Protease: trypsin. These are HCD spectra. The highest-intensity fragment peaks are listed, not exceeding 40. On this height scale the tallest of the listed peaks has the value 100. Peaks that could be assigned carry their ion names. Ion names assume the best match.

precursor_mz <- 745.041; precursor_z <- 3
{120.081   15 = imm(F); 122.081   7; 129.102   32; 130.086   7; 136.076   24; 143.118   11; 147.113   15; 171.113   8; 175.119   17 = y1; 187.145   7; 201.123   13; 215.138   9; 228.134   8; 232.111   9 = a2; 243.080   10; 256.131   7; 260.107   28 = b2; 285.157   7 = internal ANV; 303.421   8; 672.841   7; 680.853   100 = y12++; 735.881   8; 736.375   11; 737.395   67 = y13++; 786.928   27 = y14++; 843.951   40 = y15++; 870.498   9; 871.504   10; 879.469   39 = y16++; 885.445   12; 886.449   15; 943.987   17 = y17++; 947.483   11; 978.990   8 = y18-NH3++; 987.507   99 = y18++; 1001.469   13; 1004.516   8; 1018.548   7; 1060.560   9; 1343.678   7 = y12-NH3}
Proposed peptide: VC(+57.02)SEANVIPSSTNPTRPFTR
ID confidence: 90%
Other contenders: nothing close
PTMs: carbamidomethylation on C2
Calculated mass: 2232.0957 Da
Intensity explained: 63%
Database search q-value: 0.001
Order not fixed by the main ion series: V1-C2, P9-T19